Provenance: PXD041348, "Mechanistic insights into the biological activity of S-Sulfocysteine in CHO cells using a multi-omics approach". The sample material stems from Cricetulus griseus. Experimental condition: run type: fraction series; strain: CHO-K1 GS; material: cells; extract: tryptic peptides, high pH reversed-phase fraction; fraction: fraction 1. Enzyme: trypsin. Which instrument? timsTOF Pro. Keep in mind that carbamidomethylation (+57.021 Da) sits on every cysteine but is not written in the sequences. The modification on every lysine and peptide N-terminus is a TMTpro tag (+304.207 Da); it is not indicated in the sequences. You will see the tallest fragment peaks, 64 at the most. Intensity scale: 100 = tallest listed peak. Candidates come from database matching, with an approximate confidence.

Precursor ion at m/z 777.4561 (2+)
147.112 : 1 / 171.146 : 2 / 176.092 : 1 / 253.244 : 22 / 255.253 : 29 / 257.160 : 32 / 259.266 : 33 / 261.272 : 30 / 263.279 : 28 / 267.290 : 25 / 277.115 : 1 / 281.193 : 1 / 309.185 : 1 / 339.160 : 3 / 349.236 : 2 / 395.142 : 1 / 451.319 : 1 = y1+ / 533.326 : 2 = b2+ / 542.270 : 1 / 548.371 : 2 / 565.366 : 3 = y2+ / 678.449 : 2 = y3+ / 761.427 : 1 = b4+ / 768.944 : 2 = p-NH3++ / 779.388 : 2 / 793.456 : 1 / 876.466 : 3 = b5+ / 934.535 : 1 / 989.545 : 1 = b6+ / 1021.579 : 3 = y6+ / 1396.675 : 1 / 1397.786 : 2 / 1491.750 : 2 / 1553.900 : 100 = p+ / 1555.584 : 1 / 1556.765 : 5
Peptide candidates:
#1 EVVEDINK (prob. 90%)
Modifications: only the fixed ones; Precursor error: +1.2 ppm; Intensity explained: 34%; Species: Cricetulus griseus